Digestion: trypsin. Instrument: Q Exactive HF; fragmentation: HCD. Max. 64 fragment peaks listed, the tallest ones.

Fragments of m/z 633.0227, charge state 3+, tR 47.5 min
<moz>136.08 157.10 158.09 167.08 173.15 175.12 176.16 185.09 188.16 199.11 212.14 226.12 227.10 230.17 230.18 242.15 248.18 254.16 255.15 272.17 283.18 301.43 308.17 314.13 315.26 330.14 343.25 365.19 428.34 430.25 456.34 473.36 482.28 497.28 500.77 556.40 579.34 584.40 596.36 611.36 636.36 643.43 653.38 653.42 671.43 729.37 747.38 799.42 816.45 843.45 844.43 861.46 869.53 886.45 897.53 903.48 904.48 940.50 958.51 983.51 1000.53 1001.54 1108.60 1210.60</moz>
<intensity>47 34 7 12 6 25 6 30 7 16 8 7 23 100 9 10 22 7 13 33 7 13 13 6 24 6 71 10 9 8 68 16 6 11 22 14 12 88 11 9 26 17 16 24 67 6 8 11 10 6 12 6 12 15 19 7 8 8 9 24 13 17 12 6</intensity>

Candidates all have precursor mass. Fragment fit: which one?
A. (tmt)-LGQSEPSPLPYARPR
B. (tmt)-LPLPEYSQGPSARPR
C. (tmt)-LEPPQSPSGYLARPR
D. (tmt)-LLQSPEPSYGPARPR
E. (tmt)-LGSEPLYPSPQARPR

D, which is (tmt)-LLQSPEPSYGPARPR. b and y ions that find a matching peak: 3 for A, 4 for B, 3 for C, 13 for D and 3 for E.

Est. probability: 0.99
Labelled peaks:
| m/z | ion |
|---|---|
| 230.17 | cleaved tag |
| 584.40 | b3 |
| 343.25 | b1 |
| 456.34 | b2 |
| 671.43 | b4 |
| 136.08 | imm. Y |
| 157.10 | int(SP-CO) |
| 272.17 | y2 |
| 185.09 | int(SP) |
| 636.36 | y6-NH3 |
| 175.12 | y1 |
| 983.51 | y9-NH3 |
| 653.42 | b4-H2O |
| 315.26 | a1 |
| 227.10 | int(PE) |
| 500.77 | y9++ |
| 897.53 | b6 |
| 643.43 | a4 |
| 199.11 | int(PE-CO) |
| 653.38 | y6 |
| 886.45 | y8-NH3 |
| 556.40 | a3 |
| 1000.53 | y9 |
| 255.15 | y2-NH3 |
| 579.34 | y5-NH3 |
| 167.08 | int(SP-H2O) |
| 869.53 | a6 |
| 596.36 | y5 |
| 799.42 | y7-NH3 |
| 242.15 | int(LQ) |
| 816.45 | y7 |
| 428.34 | a2 |
| 226.12 | int(GPA) |
| 254.16 | y2-H2O |
| 158.09 | y1-NH3 |
| 903.48 | y8 |
| 314.13 | int(SPE) |
| 482.28 | y4-NH3 |